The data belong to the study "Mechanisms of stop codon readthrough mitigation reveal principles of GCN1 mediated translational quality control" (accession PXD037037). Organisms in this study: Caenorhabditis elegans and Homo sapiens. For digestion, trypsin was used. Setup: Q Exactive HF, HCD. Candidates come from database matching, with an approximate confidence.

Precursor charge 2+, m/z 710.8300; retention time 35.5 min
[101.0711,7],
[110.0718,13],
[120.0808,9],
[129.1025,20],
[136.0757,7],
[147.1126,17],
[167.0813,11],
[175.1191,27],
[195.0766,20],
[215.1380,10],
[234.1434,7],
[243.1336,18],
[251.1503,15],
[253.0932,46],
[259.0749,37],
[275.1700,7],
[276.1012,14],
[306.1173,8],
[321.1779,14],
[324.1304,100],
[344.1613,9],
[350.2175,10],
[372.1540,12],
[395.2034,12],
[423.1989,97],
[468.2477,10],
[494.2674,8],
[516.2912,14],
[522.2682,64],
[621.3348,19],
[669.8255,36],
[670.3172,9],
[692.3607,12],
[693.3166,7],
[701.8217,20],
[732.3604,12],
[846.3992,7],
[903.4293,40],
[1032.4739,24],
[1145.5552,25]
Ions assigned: 101.0711 -> a1, 175.1191 -> y1, 259.0749 -> b2-NH3, 276.1012 -> b2, 372.1540 -> b3-NH3, 516.2912 -> y5, 701.8217 -> p-H2O^2, 732.3604 -> y7, 846.3992 -> y8, 903.4293 -> y9, 1032.4739 -> y10, 1145.5552 -> y11
Possible identities:
- QM(+15.99)LEGNSEGNGLR 99%
Mods: oxidation on M2
Cleavages seen: 7 of 12
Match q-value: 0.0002
Species: Caenorhabditis elegans
Measured neutral mass: 1419.645 Da
Order taken from the database: Q1-M2, S7-E8, G9-L12